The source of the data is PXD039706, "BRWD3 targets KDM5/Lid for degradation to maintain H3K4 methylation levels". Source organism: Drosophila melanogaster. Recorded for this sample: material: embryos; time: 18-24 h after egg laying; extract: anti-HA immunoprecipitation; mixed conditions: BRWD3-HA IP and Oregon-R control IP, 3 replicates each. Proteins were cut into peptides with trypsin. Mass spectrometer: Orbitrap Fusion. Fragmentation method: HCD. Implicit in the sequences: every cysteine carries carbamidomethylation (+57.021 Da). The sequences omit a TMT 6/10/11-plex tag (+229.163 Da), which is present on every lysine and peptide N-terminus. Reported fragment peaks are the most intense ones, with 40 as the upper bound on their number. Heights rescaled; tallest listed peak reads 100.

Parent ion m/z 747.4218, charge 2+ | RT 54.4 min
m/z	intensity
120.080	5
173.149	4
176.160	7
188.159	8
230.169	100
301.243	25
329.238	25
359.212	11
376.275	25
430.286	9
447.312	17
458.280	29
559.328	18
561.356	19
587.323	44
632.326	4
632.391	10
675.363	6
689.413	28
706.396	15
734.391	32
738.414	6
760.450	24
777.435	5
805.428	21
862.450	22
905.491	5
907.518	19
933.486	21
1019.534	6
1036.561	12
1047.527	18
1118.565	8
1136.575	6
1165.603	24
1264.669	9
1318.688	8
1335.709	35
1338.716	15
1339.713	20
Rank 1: VEEFAGANAK
Match confidence: 99%
Mods: only the fixed ones
Elemental formula: C61[13C]8H110N14[15N]2O20
Theoretical neutral mass: 1492.8291 Da
Error: -0.1 ppm
Intensity explained: 81%
Cleavages seen: 9 of 9
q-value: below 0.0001
Precursor neutral mass: 1492.829 Da
Order taken from the database: none
Identified fragments: whole tag (230.169) | b3 (587.323) | b4 (734.391) | b2 (458.280) | y5 (689.413) | y1 (376.275) | b1 (329.238) | a1 (301.243) | y9 (1165.603) | y6 (760.450) | b6 (862.450) | b5 (805.428) | b7 (933.486) | y3 (561.356) | y7 (907.518) | b8 (1047.527) | a3 (559.328) | y2 (447.312) | a4 (706.396) | y8 (1036.561) | y4 (632.391) | a2 (430.286) | b9 (1118.565) | y8-NH3 (1019.534) | parent-H2O^2+ (738.414) | immonium F (120.080) | a7 (905.491) | a5 (777.435)